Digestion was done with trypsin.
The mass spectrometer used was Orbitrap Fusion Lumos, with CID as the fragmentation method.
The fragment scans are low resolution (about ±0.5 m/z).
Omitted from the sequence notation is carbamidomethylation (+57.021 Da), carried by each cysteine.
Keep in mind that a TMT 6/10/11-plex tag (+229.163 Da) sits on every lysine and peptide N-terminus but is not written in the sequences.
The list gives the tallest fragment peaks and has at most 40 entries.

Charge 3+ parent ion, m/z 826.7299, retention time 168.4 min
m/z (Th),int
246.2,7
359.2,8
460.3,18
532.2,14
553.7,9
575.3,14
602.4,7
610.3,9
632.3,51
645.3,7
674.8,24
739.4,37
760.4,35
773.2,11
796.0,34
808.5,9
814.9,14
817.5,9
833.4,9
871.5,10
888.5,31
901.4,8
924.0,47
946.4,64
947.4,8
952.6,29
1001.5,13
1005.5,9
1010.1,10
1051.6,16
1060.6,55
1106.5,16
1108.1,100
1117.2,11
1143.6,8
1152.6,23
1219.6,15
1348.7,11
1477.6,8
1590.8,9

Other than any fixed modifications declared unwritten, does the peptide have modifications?
Nope.

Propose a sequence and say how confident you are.
DAGECAICLEELQQGDTIAR (prob. 0.99)

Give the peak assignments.
1108.1 b18-H2O 2+, 946.4 b7, 1060.6 b17 2+, 632.3 y6, 924.0 b14 2+, 739.4 b11 2+, 760.4 y7, 796.0 b12 2+, 888.5 y8, 952.6 b15 2+, 674.8 b10 2+, 1152.6 b19 2+, 460.3 y4, 1051.6 b17-H2O 2+, 1106.5 b8, 1219.6 b9, 814.9 y14-NH3 2+ or y14-H2O 2+, 575.3 y5, 1001.5 y9, 1348.7 b10, 1117.2 b18 2+, 871.5 y8-NH3, 1010.1 b16 2+, 1590.8 b12, 833.4 b6, 610.3 b9 2+, 553.7 b8 2+, 947.4 b7 isotope, 359.2 y3, 1477.6 b11, 1143.6 b19-H2O 2+, 602.4 b4, 246.2 y2